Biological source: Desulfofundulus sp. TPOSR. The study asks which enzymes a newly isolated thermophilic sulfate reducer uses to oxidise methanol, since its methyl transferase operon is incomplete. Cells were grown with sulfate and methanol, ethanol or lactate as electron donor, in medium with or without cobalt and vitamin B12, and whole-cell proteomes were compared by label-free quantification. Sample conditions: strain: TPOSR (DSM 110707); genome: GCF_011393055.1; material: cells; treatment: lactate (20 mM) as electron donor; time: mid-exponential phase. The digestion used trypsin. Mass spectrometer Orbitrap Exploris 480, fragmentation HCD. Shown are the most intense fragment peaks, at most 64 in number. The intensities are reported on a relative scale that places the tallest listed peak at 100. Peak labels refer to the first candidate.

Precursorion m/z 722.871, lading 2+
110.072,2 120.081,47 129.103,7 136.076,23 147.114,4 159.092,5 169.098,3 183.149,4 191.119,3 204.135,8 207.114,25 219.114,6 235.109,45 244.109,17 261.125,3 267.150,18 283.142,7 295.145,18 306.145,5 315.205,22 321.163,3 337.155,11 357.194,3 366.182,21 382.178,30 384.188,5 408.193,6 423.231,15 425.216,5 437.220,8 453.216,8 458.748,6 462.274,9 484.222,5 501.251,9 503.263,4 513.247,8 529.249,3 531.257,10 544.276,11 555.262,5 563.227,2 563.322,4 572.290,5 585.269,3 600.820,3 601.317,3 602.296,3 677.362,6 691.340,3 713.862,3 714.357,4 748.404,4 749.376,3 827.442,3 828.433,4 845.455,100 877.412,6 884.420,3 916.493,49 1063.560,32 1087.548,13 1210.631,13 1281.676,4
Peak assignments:
| m/z | ion |
|---|---|
| 845.455 | y8 |
| 916.493 | y9 |
| 120.081 | imm F |
| 235.109 | b2 |
| 1063.560 | y10 |
| 382.178 | b3 |
| 207.114 | a2 |
| 136.076 | imm Y |
| 315.205 | y3 |
| 366.182 | int AFF |
| 267.150 | int FF-CO |
| 295.145 | int FF |
| 423.231 | y8++ |
| 1210.631 | y11 |
| 531.257 | int PANTF |
| 462.274 | y4 |
| 501.251 | a4 |
| 437.220 | int AFFA |
| 283.142 | int PAN |
| 129.103 | y1-H2O |
| 458.748 | y9++ |
| 677.362 | y6 |
| 219.114 | int AF |
| 384.188 | int PANT |
| 563.322 | y5 |
| 147.114 | y1 |
| 748.404 | y7 |
| 1281.676 | y12 |
| 828.433 | y8-NH3 |
| 714.357 | precursor-NH3++ |
| 827.442 | y8-H2O |
| 529.249 | b4 |
| 169.098 | int AP |
| 191.119 | int AF-CO |
| 713.862 | precursor-H2O++ |
Best candidate: YAFFAPANTFPAK (confident)
Calculated mass: 1443.7187 Da; Intensity explained: 78%; Cleavages seen: 11 of 12; Source protein: TRAP-type C4-dicarboxylate transport system, substrate-binding protein (SAMN02745219_00230, A0A1M6APT6); Stretches of unproven order: P11-A12